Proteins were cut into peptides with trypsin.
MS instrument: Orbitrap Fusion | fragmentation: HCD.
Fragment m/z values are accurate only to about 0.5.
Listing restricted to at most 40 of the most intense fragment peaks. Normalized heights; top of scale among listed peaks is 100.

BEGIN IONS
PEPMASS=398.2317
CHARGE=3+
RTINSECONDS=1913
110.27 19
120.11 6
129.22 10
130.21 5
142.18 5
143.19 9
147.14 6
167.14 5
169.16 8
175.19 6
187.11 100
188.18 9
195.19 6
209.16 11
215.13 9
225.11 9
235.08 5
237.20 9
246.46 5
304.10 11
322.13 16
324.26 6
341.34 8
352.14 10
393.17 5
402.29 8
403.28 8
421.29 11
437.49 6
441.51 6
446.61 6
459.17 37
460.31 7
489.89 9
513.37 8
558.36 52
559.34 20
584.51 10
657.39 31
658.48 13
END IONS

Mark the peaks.
mz,ion
175.19,y1
187.11,a2
215.13,b2
402.29,y4
441.51,y9²⁺
459.17,y5
460.31,y5 iso1
489.89,y10²⁺
558.36,y6
559.34,y6 iso1
657.39,y7
658.48,y7 iso1

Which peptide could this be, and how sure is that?
TLPSHVVGGIGR (prob. 0.99)

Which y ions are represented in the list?
y1, y4, y5, y6, y7, y9 and y10.

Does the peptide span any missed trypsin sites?
It has none.

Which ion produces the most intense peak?
The ion observed at m/z 187.11 is a2. It represents the first 2 residues (TL), charge 1+, minus CO.